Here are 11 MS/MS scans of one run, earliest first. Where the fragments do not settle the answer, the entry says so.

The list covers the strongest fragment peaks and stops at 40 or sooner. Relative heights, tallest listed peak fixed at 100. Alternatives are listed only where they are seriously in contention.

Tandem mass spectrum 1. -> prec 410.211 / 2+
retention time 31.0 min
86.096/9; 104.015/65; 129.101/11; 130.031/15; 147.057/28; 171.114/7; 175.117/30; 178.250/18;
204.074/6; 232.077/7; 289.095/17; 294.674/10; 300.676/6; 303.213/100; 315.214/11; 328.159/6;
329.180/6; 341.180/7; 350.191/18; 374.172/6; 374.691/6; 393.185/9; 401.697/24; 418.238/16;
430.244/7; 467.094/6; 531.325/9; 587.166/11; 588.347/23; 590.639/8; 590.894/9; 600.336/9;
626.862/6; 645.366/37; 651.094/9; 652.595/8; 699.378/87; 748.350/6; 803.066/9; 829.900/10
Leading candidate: C[+71.0371]GGIDKR [90%]
Measured neutral mass: 818.407 Da
Ion assignments: 86.10 Imm-L/I, 147.06 a1, 171.11 internal-GI, 175.12 y1, 232.08 b2, 289.10 b3, 294.67 y5^2, 303.21 y2, 401.70 prec-NH3^2, 418.24 y3, 531.33 y4, 588.35 y5, 645.37 y6

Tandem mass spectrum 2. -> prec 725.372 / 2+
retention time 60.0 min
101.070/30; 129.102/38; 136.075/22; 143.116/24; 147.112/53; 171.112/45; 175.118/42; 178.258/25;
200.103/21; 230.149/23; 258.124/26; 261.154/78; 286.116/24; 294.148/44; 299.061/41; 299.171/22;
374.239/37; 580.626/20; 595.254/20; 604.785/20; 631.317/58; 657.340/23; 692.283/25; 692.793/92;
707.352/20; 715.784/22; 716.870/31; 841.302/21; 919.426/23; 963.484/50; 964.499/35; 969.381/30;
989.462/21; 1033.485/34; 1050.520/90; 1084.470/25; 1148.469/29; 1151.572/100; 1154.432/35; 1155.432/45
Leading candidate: VAQTSSC[+71.0371]NTLLNK [90%]
Measured neutral mass: 1448.729 Da
Ion assignments: 101.07 Imm-Q, 129.10 y1-H2O, 143.12 a2, 147.11 y1, 171.11 b2, 200.10 internal-AQ, 261.15 y2, 299.17 b3, 374.24 y3, 631.32 y11-H2O^2, 963.48 y8, 1033.49 y9-NH3, 1050.52 y9, 1151.57 y10

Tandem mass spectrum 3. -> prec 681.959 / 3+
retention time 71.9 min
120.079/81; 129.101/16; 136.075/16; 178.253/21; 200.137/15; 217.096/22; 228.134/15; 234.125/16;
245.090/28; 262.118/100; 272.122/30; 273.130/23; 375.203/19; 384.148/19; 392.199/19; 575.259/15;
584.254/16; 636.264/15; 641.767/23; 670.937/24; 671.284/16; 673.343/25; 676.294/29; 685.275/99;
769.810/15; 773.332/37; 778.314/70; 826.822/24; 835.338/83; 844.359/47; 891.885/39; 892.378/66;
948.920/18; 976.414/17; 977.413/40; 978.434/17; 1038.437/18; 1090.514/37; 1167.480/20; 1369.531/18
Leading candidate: FNLNWSDEGHAHEDC[+71.0371]AK [90%]
Measured neutral mass: 2042.855 Da
Ion assignments: 120.08 Imm-F, 129.10 y1-H2O, 200.14 y2-H2O, 228.13 internal-NL, 234.13 a2, 245.09 b2-NH3, 262.12 b2, 375.20 b3, 392.20 y3, 584.25 y10^2, 636.26 y5, 641.77 y11^2, 676.29 prec-NH3^3, 685.28 y12^2, 769.81 y13-NH3^2, 773.33 y6, 778.31 y13^2, 826.82 y14-NH3^2, 835.34 y14^2, 844.36 y7, 891.89 y15^2, 1038.44 y9, 1167.48 y10, 1369.53 y12

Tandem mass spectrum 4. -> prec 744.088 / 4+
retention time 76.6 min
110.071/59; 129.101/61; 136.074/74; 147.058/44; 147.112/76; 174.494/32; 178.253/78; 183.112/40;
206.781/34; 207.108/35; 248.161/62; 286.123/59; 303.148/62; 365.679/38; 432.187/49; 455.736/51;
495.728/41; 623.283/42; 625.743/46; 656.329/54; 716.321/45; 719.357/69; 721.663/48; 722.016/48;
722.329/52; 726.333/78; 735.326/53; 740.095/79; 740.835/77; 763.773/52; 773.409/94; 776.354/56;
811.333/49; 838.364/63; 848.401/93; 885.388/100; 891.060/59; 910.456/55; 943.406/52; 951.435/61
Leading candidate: C[+71.0371]KEYTDC[+71.0371]QHFEFLNYHNNPSLTK [90%]
Measured neutral mass: 2972.323 Da
Ion assignments: 110.07 Imm-H, 129.10 y1-H2O, 136.07 Imm-Y, 147.06 a1, 147.11 y1, 248.16 y2, 286.12 b2-NH3, 303.15 b2, 432.19 b3, 455.74 y8^2, 625.74 b9^2, 721.66 y17^3, 773.41 y7, 811.33 b6, 891.06 y21^3, 910.46 y8

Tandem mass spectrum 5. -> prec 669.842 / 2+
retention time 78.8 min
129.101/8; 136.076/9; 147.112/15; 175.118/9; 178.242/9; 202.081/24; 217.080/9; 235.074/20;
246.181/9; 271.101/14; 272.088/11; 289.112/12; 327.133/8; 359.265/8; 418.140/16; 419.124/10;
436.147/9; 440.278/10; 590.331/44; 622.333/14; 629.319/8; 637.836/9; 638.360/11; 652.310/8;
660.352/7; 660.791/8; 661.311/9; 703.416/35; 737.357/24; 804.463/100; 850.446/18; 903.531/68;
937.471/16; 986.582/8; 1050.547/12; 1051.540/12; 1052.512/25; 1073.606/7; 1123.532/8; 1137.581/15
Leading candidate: SNSM[+15.9949]VTLGC[+71.0371]LVK [90%]
Measured neutral mass: 1337.669 Da
Ion assignments: 129.10 y1-H2O, 147.11 y1, 202.08 b2, 235.07 internal-SM[+15.9949], 246.18 y2, 271.10 b3-H2O, 272.09 b3-NH3, 289.11 b3, 359.27 y3, 418.14 b4-H2O, 419.12 b4-NH3, 436.15 b4, 590.33 y5, 637.84 prec-CH4SO^2, 703.42 y6, 804.46 y7, 903.53 y8, 1073.61 y10-CH4SO

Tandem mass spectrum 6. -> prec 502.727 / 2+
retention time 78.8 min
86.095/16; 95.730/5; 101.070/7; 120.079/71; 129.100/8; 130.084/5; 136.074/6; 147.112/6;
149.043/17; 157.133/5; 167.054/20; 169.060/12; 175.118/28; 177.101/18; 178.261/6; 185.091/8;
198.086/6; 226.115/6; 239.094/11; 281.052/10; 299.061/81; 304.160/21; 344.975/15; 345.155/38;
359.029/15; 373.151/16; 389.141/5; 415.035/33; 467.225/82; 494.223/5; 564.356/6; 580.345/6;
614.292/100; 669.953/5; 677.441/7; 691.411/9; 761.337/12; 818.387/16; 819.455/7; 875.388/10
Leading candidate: EGGFFYER [99%]
Molecular formula: C47H61N11O14 | Theoretical neutral mass: 1003.4399 Da | Bond coverage: 6 of 7 | Measured neutral mass: 1003.439 Da
Ion assignments: 120.08 Imm-F, 136.07 Imm-Y, 169.06 b2-H2O, 175.12 y1, 304.16 y2, 373.15 b4-H2O, 467.23 y3, 614.29 y4, 818.39 y6, 875.39 y7

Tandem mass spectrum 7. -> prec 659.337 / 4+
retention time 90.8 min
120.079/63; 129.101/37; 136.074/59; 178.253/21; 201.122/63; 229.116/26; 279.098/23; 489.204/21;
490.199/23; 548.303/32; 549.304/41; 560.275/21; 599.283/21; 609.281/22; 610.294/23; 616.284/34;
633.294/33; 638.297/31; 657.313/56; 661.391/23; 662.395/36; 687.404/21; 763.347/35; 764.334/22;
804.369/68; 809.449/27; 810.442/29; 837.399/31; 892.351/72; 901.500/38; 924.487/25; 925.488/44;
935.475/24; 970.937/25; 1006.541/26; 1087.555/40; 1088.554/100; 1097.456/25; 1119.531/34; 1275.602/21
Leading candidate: KTGVITSITDETLGVEYLDTEHGR [60%]
Measured neutral mass: 2633.319 Da
Ion assignments: 136.07 Imm-Y, 599.28 y5, 638.30 y11^2, 687.40 b7, 1275.60 y11

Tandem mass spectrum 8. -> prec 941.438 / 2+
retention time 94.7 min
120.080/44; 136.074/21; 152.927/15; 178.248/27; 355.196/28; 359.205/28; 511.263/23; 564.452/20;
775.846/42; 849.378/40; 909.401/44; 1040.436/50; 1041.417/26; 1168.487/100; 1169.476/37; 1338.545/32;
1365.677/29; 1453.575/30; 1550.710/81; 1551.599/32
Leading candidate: LAFPDGIQMYEEEPSR [90%]
Molecular formula: C83H124N20O28S | Theoretical neutral mass: 1880.8615 Da | Bond coverage: 6 of 15 | Measured neutral mass: 1880.861 Da
Ion assignments: 120.08 Imm-F, 136.07 Imm-Y, 359.21 y3, 775.85 y13^2, 849.38 y14^2, 909.40 y7, 1040.44 y8, 1168.49 y9

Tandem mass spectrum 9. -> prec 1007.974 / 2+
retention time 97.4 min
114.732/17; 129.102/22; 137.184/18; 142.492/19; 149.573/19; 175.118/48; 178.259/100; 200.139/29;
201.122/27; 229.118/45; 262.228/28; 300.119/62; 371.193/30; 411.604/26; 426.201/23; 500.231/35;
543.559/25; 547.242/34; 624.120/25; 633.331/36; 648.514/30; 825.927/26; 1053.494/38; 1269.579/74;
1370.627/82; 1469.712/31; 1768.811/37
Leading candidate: FVPSDVTSEGDTFPFVDR [90%]
Molecular formula: C91H131N21O31 | Theoretical neutral mass: 2013.9320 Da | Bond coverage: 7 of 17 | Measured neutral mass: 2013.933 Da
Ion assignments: 175.12 y1, 300.12 internal-PSD, 633.33 y5, 1053.49 y9, 1269.58 y11, 1370.63 y12, 1469.71 y13, 1768.81 y16

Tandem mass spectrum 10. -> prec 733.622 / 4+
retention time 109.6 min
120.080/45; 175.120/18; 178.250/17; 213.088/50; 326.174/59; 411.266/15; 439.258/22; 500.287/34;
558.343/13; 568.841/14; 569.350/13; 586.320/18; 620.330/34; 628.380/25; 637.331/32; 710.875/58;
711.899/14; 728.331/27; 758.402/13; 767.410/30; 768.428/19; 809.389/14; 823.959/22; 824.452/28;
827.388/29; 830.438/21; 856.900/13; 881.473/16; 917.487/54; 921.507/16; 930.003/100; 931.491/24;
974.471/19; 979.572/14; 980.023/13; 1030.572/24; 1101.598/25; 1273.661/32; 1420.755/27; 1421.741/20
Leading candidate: FASAGYMVFVPDILFGDAISSDKPIDR [90%]
Molecular formula: C135H203N31O40S | Theoretical neutral mass: 2930.4524 Da | Bond coverage: 15 of 26 | Measured neutral mass: 2930.459 Da
Ion assignments: 120.08 Imm-F, 175.12 y1, 326.17 internal-PDI, 439.26 internal-PDIL, 500.29 y4, 620.33 y17^3, 628.38 y5, 637.33 y12^2, 710.88 y13^2, 758.40 y14-H2O^2, 767.41 y14^2, 809.39 b8-H2O, 823.96 y15^2, 827.39 b8, 830.44 y7, 881.47 y16^2, 917.49 y8, 930.00 y17^2, 974.47 b9, 1030.57 y9, 1101.60 y10, 1273.66 y12

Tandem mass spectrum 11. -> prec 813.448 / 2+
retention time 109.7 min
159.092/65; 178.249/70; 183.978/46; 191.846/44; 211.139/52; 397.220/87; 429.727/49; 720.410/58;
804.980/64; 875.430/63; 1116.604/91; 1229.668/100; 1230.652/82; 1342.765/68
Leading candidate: WPIIIQNAIDDLSK [90%]
Molecular formula: C75H120N18O22 | Theoretical neutral mass: 1624.8825 Da | Bond coverage: 5 of 13 | Measured neutral mass: 1624.881 Da
Ion assignments: 159.09 Imm-W, 397.22 b3, 720.41 y13^2, 875.43 y8, 1116.60 y10, 1229.67 y11, 1342.77 y12

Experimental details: The sample: organism: Saccharomyces cerevisiae. Proteins were proteolysed with trypsin. Dissociation method: HCD.